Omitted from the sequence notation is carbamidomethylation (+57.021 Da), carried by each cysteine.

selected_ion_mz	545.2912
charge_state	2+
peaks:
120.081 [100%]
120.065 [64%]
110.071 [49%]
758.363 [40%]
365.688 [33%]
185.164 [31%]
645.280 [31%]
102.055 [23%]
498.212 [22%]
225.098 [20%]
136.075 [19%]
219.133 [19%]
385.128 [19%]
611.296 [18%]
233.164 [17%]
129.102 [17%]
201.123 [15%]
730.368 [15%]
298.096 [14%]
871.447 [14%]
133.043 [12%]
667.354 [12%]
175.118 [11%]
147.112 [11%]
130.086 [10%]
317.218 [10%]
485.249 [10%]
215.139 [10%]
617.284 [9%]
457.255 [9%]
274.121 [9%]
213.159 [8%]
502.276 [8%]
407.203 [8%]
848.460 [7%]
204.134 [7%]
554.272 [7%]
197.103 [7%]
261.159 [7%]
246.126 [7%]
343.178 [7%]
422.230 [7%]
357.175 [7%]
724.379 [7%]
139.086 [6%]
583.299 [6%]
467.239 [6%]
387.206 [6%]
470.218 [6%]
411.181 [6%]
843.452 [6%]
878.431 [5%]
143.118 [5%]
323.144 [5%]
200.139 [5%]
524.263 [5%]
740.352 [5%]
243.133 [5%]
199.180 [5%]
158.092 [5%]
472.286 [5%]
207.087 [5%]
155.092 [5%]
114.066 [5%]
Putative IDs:
- FLSHCLLVT (99%)
Share of listed intensity explained: 70%; Measured neutral mass: 1088.568 Da; Specificity: one end was not made by the enzyme
Assignments: y1-H2O (102.055), imm. H (110.071), y1 (120.065), imm. F (120.081), imm. C(cam) (133.043), int LV-CO (185.164), int SH-CO (197.103), y2-H2O (201.123), int SH-H2O (207.087), int LV (213.159), y2 (219.133), int SH (225.098), a2 (233.164), int CL-CO (246.126), b2 (261.159), int CL (274.121), int HC (298.096), b5++ (323.144), int SHC (385.128), int CLL (387.206), int HCL (411.181), a4 (457.255), b4-H2O (467.239), b4 (485.249), int LSHC (498.212), int HCLL (524.263), a5 (617.284), b5 (645.280), y6-H2O (724.379), a6 (730.368), b6-H2O (740.352), b6 (758.363), a7 (843.452), b7 (871.447)

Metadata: Taxonomy: Rattus norvegicus. Experimental condition: method: nanoLC-MS/MS, data-dependent acquisition, label-free. Proteins were subjected to digestion with trypsin.